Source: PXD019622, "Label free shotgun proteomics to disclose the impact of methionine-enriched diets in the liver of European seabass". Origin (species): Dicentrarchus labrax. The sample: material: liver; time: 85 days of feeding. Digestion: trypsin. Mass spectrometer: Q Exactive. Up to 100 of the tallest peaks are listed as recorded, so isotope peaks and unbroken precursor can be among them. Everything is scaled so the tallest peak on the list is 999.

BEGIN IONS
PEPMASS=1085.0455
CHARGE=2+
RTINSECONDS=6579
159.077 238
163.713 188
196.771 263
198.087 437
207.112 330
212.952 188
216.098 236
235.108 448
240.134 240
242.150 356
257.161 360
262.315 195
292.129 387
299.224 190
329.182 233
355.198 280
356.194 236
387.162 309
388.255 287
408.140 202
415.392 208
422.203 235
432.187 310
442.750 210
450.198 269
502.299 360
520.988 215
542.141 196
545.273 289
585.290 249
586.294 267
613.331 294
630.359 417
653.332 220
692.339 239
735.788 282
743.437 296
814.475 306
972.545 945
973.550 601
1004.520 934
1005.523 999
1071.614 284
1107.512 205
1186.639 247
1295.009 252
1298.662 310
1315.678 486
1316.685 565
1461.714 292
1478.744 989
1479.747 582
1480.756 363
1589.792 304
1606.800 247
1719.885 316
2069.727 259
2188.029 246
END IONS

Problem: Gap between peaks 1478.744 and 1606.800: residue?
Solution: Spacing 128.056 -> glutamine (Q), residue mass 128.059.

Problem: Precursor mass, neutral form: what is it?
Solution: 2168.076 Da, which is the difference m/z − 1.00728 multiplied by 2.

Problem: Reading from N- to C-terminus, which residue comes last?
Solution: Residue: lysine (K).

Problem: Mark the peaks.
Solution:
* 1478.74 = y13
* 972.55 = y9
* 973.55 = y9 M+1
* 1479.75 = y13 M+1
* 1316.69 = y12 M+1
* 1315.68 = y12
* 235.11 = b2
* 198.09 = internal-AGS-H2O
* 630.36 = y5
* 292.13 = b3
* 1480.76 = y13 M+2
* 502.30 = y4
* 257.16 = y2-H2O
* 242.15 = internal-LQ
* 207.11 = a2
* 1719.89 = y15
* 432.19 = b5-H2O
* 1298.66 = y12-NH3
* 814.48 = y7
* 1589.79 = y14-NH3
* 743.44 = y6
* 613.33 = y5-NH3
* 1461.71 = y13-NH3
* 545.27 = b6-H2O
* 388.26 = y3
* 1071.61 = y10
* 450.20 = b5
* 1606.80 = y14
* 1186.64 = y11
* 159.08 = internal-SA
* 216.10 = internal-AGS
* 356.19 = internal-IQN
* 422.20 = a5
* 329.18 = internal-GSAL
* 408.14 = internal-YED

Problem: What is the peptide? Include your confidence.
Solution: YAGSALQYEDVGTAIQNLQK
Certainty: firm, 99%

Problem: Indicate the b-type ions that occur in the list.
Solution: b2, b3 and b5.